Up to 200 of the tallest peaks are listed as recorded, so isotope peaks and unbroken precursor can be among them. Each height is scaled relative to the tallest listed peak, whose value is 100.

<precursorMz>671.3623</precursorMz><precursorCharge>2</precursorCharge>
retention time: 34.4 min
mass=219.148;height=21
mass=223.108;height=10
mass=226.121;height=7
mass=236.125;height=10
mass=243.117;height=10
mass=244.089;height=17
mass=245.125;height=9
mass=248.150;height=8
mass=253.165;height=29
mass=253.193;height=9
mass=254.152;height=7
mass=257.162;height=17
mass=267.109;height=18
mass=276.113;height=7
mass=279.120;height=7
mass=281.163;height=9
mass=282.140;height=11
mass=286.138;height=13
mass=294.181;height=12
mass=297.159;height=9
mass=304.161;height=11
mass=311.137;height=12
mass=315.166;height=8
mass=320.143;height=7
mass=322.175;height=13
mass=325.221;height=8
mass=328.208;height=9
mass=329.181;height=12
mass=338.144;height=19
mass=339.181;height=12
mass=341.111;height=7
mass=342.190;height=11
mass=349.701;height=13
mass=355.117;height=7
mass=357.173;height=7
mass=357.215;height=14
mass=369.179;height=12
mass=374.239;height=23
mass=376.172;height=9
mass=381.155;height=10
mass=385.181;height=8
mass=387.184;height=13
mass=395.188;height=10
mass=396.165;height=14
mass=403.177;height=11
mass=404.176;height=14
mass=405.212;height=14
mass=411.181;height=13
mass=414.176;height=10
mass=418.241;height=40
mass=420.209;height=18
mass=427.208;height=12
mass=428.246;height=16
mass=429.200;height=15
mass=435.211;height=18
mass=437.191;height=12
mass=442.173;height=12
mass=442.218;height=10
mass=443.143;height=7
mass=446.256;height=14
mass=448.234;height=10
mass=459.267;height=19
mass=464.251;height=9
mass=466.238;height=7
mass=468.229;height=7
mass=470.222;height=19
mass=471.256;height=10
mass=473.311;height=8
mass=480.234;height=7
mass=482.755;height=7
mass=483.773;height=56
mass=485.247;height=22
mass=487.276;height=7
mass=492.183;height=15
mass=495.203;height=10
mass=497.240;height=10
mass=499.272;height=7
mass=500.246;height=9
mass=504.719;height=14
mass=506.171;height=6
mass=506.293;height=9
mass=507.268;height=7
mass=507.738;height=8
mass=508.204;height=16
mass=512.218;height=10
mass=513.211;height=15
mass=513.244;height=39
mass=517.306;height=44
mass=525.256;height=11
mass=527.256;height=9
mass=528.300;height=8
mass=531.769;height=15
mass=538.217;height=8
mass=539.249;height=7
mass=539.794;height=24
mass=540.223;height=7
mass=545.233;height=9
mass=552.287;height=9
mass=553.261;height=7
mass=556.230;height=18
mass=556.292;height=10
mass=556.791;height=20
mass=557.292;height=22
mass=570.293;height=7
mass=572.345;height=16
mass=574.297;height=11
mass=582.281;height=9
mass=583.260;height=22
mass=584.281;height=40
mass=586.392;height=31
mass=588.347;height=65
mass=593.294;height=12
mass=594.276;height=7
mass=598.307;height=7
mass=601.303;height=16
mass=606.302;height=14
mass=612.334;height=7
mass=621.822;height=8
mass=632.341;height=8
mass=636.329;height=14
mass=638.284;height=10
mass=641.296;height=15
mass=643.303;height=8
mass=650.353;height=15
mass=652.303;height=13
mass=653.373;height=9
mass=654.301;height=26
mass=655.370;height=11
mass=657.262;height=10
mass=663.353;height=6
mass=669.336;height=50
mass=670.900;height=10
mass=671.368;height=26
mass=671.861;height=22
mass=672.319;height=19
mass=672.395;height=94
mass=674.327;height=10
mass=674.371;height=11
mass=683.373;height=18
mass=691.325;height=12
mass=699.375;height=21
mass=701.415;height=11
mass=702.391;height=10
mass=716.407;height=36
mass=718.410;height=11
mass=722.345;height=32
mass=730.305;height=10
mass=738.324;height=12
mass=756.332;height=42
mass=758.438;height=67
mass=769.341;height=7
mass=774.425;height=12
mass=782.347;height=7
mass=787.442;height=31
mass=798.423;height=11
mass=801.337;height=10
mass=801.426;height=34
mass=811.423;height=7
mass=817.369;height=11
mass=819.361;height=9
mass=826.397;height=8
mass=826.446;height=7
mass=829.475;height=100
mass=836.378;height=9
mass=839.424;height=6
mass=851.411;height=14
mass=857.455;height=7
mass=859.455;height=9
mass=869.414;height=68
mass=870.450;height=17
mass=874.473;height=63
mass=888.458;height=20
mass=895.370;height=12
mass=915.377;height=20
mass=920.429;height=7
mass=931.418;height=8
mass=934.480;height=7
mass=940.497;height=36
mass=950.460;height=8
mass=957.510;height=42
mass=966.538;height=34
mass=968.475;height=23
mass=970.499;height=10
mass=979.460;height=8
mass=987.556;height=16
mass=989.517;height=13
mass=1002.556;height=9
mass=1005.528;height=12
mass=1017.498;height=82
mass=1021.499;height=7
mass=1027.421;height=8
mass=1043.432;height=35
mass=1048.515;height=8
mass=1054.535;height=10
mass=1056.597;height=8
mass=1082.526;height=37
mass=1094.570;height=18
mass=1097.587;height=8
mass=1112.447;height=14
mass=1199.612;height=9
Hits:
1. VFEHAGDLVNIK: secure, 99%
Formula: C61H96N16O18 | Theoretical neutral mass: 1340.7089 Da | Share of listed intensity explained: 24% | Bond coverage: 10 of 11 | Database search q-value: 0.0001 | Precursor neutral mass: 1340.710 Da
Annotation: 829.475 = y8 | 869.414 = b8 | 758.438 = y7 | 483.773 = y9^2 | 756.332 = b7 | 584.281 = b5 | 513.244 = b4 | 1082.526 = b10 | 966.538 = y9 | 586.392 = y5 | 968.475 = b9 | 374.239 = y3 | 485.247 = a4 | 219.148 = a2 | 338.144 = internal-EHA | 435.211 = b8^2 | 641.296 = b6 | 396.165 = internal-FEH-18 | 357.215 = y3-17 | 851.411 = b8-18 | 286.138 = internal-GDL | 738.324 = b7-18 | 701.415 = y6 | 414.176 = internal-FEH | 1054.535 = a10 | 621.822 = y11^2 | 950.460 = b9-18 | 473.311 = y4 | 357.173 = internal-AGDL | 598.307 = b11^2
Another precursor seems to contribute: LHVHTVQQLQQELANVR, 3+, precursor 671.70. Ions: 459.267 = y4 | 487.276 = b4 | 957.510 = y8 | 1056.597 = b9

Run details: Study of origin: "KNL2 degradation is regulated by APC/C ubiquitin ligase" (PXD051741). Sample source (organism): Arabidopsis thaliana. The digest was prepared with trypsin. MS/MS acquired on maXis.